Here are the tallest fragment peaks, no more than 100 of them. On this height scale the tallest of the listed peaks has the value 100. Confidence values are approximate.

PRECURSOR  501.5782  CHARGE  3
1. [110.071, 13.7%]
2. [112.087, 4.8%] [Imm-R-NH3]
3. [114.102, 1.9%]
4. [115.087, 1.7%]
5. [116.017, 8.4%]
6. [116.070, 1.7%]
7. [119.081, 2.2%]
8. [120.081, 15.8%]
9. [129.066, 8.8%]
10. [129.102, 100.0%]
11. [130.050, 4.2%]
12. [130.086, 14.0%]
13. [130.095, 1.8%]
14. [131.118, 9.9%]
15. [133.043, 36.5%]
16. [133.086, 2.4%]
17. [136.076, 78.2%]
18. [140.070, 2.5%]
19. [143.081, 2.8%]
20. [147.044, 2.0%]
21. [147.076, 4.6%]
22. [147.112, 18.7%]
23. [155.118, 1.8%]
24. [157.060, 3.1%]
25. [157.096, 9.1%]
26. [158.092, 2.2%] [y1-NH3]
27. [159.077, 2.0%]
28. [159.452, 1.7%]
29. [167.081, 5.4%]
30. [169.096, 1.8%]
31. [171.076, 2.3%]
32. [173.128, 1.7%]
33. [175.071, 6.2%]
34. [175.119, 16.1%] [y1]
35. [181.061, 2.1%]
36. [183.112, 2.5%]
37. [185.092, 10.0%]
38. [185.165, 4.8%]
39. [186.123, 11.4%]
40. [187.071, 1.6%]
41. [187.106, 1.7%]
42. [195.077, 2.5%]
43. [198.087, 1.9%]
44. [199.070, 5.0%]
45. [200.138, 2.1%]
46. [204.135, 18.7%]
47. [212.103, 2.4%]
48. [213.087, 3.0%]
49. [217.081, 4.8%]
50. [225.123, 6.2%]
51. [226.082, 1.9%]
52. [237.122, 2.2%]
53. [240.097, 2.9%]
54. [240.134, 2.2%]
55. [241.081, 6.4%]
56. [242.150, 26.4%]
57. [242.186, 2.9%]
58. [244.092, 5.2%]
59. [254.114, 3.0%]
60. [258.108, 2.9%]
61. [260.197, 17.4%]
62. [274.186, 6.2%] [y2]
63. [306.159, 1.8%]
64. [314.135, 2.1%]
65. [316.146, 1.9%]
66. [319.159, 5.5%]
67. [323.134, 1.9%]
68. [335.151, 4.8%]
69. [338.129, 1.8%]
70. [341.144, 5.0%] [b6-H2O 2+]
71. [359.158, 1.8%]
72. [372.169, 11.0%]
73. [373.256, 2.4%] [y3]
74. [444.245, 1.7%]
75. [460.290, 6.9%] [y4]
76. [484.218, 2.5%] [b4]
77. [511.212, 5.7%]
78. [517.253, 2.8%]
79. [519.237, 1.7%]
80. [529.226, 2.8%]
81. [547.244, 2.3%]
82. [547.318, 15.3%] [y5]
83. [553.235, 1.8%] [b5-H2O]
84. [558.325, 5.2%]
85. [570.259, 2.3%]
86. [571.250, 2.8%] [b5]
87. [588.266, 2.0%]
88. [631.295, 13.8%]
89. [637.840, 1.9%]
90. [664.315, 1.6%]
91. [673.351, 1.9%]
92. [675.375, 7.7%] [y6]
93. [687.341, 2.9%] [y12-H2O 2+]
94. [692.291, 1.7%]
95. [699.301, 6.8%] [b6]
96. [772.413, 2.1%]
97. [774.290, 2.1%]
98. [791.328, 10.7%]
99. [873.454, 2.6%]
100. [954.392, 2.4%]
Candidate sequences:
- [Gln->pyro-Glu]-QRESSQEQSSVVR - good, 90%
PTMs: cyclisation to pyroglutamate on the N-terminus
Formula: C59H99N21O25
Precursor error: +0.4 ppm
Explained intensity: 12%
Backbone bonds with an ion: 9 of 12
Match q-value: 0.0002
Species: Homo sapiens

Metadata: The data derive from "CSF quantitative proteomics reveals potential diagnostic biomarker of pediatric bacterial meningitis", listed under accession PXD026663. Biological source: Homo sapiens. Sample details: material: cerebrospinal fluid. Protease used: trypsin. Measured on Q Exactive. Peaks come from MaxQuant's processed lists, in which most multiply charged fragments are given as 1+.